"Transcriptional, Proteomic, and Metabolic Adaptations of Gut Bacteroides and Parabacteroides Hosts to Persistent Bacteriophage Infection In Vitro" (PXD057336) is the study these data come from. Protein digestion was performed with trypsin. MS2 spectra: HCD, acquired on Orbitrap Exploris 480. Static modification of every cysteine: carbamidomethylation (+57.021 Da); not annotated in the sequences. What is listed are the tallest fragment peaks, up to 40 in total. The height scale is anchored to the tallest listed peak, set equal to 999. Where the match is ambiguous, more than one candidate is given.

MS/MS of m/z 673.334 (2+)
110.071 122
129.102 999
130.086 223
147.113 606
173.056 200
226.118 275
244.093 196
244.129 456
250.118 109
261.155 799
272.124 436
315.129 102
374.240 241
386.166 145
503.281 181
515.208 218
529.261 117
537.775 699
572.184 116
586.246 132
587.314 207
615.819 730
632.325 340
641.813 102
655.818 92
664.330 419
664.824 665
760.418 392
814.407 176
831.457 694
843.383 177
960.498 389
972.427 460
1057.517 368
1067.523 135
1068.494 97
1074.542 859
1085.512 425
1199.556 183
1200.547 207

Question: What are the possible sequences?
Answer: DGVNEAKEEINK, probability 99%

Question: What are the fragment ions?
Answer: y1-H2O+ at 129.102 | y1-NH3+ at 130.086 | y1+ at 147.113 | b2+ at 173.056 | internal-NE at 244.093 | a3+ at 244.129 | y2+ at 261.155 | b3+ at 272.124 | internal-NEA at 315.129 | y3+ at 374.240 | b4+ at 386.166 | y4+ at 503.281 | b5+ at 515.208 | y9-NH3++ at 529.261 | y9++ at 537.775 | b6+ at 586.246 | y10++ at 587.314 | y11++ at 615.819 | y5+ at 632.325 | p-H2O++ at 664.330 | p-NH3++ at 664.824 | y6+ at 760.418 | y7+ at 831.457 | b8+ at 843.383 | y8+ at 960.498 | b9+ at 972.427 | y9-NH3+ at 1057.517 | y9+ at 1074.542 | b10+ at 1085.512 | b11+ at 1199.556

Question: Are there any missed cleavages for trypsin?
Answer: After K7; 1 in total.

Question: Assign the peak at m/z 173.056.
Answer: The peak at m/z 173.056 is the ion b2+, which here means the first 2 residues (DG), charge 1+.

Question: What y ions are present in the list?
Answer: y1, y2, y3, y4, y5, y6, y7, y8, y9, y10 and y11.

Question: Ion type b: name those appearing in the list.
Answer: b2, b3, b4, b5, b6, b8, b9, b10 and b11.